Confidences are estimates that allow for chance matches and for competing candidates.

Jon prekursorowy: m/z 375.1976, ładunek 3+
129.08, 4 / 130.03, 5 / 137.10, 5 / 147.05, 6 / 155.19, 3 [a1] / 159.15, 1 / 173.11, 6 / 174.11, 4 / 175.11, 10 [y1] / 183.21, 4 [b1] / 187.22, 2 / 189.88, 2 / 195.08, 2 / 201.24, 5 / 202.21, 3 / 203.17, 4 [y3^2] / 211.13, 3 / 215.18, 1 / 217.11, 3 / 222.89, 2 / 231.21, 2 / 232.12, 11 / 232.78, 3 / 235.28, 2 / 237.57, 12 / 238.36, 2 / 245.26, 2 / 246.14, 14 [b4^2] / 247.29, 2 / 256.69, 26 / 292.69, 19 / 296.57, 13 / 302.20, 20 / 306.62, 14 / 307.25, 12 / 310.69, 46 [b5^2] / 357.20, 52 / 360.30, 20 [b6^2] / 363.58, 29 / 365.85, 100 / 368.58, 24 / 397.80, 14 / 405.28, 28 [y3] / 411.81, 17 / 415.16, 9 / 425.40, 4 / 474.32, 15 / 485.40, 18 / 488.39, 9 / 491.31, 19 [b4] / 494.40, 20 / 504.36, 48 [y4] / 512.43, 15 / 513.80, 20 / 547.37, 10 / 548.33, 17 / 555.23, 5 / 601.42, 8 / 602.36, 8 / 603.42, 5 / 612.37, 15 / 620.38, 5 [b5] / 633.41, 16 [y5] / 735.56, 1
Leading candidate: [+26.0157]-RGNHEVMVR
Estimated probability: 80%
Not ruled out: none of these (20%)

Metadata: Sample organism: Staphylococcus aureus subsp. aureus str. Newman. Protease: trypsin. MS2 resolution: low (0.5 m/z tolerance).